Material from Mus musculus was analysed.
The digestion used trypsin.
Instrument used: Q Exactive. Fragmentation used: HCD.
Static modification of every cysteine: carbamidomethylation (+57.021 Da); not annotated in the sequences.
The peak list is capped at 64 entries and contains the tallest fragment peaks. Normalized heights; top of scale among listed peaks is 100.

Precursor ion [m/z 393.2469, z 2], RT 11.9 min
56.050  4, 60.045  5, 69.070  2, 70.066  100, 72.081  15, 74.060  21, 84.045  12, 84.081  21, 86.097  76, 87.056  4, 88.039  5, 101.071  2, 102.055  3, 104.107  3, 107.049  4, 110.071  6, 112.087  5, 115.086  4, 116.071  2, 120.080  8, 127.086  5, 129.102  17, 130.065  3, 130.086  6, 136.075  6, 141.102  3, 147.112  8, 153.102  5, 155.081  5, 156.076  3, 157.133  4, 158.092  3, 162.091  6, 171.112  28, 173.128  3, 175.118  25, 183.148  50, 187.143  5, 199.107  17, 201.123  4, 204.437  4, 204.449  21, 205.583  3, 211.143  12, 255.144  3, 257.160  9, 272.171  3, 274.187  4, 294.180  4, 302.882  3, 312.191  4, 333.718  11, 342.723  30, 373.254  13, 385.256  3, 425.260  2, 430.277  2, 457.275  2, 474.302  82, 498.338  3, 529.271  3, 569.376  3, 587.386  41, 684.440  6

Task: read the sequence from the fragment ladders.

The 2+ precursor ion, m/z 393.2469, has neutral mass 784.479 Da.

y series from the C-terminal end, starting value H2O + H+ (19.018):
y1 175.118: +156.100 = R
y2 274.187: +99.069 = V
y3 373.254: +99.067 = V
y4 474.302: +101.048 = T
y5 587.386: +113.084 = L/I
y6 684.440: +97.054 = P
MH+ - last y ion: 101.05 = T

The b ladder begins at 1.007 (a proton) and is read from the N-terminus:
b2 199.107: +198.100 = a gap, perhaps P + T
b3 312.191: +113.084 = L/I

The matched peptide is TPITVVR, calculated mass 784.481 Da. The steps do not tell L from I, so the letters chosen there are not shown by the ladders.

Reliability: 99%
Peak identities:
imm. P: 70.066
imm. V: 72.081
a1: 74.060
imm. L/I: 86.097
imm. R-NH3: 112.087
y1-NH3: 158.092
a2: 171.112
int TV-CO: 173.128
y1: 175.118
int PI-CO: 183.148
b2: 199.107
int TV: 201.123
int PI: 211.143
y2-NH3: 257.160
y2: 274.187
b3-H2O: 294.180
b3: 312.191
y6-H2O 2+: 333.718
y6 2+: 342.723
y3: 373.254
y4-NH3: 457.275
y4: 474.302
y5-H2O: 569.376
y5: 587.386
y6: 684.440